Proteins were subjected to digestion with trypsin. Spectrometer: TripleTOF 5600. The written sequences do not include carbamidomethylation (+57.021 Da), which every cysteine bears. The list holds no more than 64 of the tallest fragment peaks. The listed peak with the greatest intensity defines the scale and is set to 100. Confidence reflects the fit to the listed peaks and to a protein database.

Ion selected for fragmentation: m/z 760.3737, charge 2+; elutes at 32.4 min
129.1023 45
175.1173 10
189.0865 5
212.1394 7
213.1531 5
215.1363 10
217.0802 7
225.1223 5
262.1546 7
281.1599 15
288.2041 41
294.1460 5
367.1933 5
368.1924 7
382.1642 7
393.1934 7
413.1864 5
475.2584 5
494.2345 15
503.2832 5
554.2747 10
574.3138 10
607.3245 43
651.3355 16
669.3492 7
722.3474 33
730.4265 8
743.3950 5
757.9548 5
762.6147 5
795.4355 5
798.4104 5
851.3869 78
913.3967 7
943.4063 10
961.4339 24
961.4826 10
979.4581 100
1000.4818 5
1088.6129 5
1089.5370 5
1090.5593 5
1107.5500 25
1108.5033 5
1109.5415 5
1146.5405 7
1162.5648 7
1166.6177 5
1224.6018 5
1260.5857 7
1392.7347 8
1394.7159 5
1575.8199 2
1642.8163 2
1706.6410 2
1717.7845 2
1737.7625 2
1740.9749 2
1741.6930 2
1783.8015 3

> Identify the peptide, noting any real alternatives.
[-17.0265]-QLSTKQEDITMSR
Posterior probability: 0.99

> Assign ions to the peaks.
979.4581 = y_8 | 851.3869 = y_7 | 607.3245 = y_5 | 722.3474 = y_6 | 1107.5500 = y_9 | 961.4339 = y_8-H2O | 651.3355 = b_6-H2O | 494.2345 = y_4 | 175.1173 = y_1 | 215.1363 = int IT | 554.2747 = y_9 2+ | 262.1546 = y_2 | 393.1934 = y_3 | 669.3492 = b_6 | 294.1460 = b_3-H2O | 798.4104 = b_7 | 189.0865 = int ST | 225.1223 = b_2 | 1089.5370 = y_9-H2O | 1109.5415 = b_10-H2O

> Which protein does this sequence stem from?
IF rod domain-containing protein (LOC109047310, A0A8C2BDE3), residues 281 to 293.

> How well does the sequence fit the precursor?
Calculated m/z 760.3747 implies an error of -1.3 ppm.